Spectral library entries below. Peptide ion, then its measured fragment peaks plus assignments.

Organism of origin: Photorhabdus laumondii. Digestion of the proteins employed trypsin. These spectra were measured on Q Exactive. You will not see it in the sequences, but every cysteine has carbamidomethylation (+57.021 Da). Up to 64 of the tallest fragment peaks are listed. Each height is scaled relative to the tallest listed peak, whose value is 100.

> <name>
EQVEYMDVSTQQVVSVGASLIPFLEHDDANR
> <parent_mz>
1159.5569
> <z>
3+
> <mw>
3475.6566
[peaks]
• 1213.56/100 [y10]
• 258.11/27 [b2]
• 1654.83/27 [y15]
• 339.17/25 [b3-H2O]
• 607.28/24 [y10^2]
• 240.10/20 [b2-H2O]
• 468.21/19 [b4-H2O]
• 1840.92/16 [y17]
• 1326.65/14 [y11]
• 357.18/12 [b3]
• 1242.14/12 [y23^2]
• 727.31/11 [y6]
• 311.17/11
• 631.27/11 [b5-H2O]
• 1526.76/10 [y13]
• 1940.00/10 [y18]
• 856.35/9 [y7]
• 1414.70/9 [y26^2]
• 486.22/8 [b4]
• 475.23/8 [y4]
• 360.20/8 [y3]
• 1349.19/8 [y25^2]
• 994.42/8 [b8]
• 1610.79/7 [y29^2 13C]
• 1439.73/7 [y12]
• 1496.24/6 [y27^2]
• 1291.67/6 [y24^2]
• 643.34/6
• 544.27/6
• 1753.88/6 [y16]
• 649.28/6 [b5]
• 1597.81/6 [y14]
• 590.25/5 [y5]
• 970.48/5
• 969.44/5 [y8]
• 392.18/5 [int(VEY)]
• 638.25/5
• 921.47/5 [y17^2 13C]
• 1560.76/5 [y28^2]
• 895.35/4 [b7]
• 827.91/4 [y15^2]
• 712.36/4
• 971.00/4
• 1679.82/4
• 976.41/4 [b8-H2O]
• 241.08/4 [b2-NH3]
• 920.96/4 [y17^2]
• 1198.62/4 [y22^2]
• 780.32/4 [b6]
• 811.43/4
• 758.37/3
• 445.21/3 [int(STQQ)]
• 663.83/3 [y11^2]
• 413.24/3
• 762.31/3 [b6-H2O]
• 1116.50/3 [y9]
• 1610.29/3 [y29^2]
• 2039.06/3 [y19]
• 301.19/3
• 539.18/3 [int(EYMD)]
• 1196.54/3 [y10-NH3]
• 728.30/3
• 889.40/3
• 410.14/3 [int(YMD)]
$$$$
Est. probability: 99%

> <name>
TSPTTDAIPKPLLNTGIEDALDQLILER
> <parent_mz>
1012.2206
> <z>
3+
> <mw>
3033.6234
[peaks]
• 1314.69/100 [y11]
• 886.50/90 [y7]
• 1124.63/72 [y20^2]
• 1185.65/67 [y10]
• 417.25/66 [y3]
• 999.59/63 [y8]
• 599.30/49 [int(PTTDAI)]
• 1070.63/44 [y9]
• 771.48/43 [y6]
• 415.18/41 [int(PTTD)]
• 1284.68/40
• 530.33/36 [y4]
• 486.22/36 [int(PTTDA)]
• 1484.80/31 [y13]
• 787.38/30 [b8]
• 226.16/27 [int(PK)]
• 1269.70/26
• 821.49/25
• 934.57/22
• 304.16/22 [y2]
• 769.37/22 [b8-H2O]
• 1274.71/20 [y23^2 13C]
• 656.29/20 [b7-H2O]
• 674.30/20 [b7]
• 549.38/19 [int(PKPLL)]
• 1427.78/19 [y12]
• 643.42/19 [y5]
• 1324.74/19 [y24^2]
• 1178.64/18
• 1116.13/18 [y20-NH3^2]
• 764.47/16
• 1268.70/16
• 1063.62/16
• 1216.70/15 [y22^2]
• 1585.85/15 [y14]
• 1375.76/15
• 1699.90/14 [y15]
• 282.15/14 [int(PTT-H2O)]
• 211.14/13 [int(IP)]
• 1181.18/13 [y21^2]
• 1249.68/13
• 571.31/12
• 1003.54/12 [y18-NH3^2]
• 1274.22/12 [y23^2]
• 581.30/12
• 663.42/11 [int(PKPLLN)]
• 751.36/11
• 1296.68/11 [y11-H2O]
• 1423.79/11 [y26^2]
• 1103.61/10
• 655.38/10
• 1115.63/10 [y20-H2O^2]
• 2023.11/10 [y18]
• 1107.46/10
• 1362.77/10
• 888.98/9
• 300.16/9 [int(PTT)]
• 658.36/9
• 710.90/9
• 1477.79/9
• 710.40/8
• 804.45/8
• 686.34/8
• 638.28/7
$$$$
Est. probability: 99%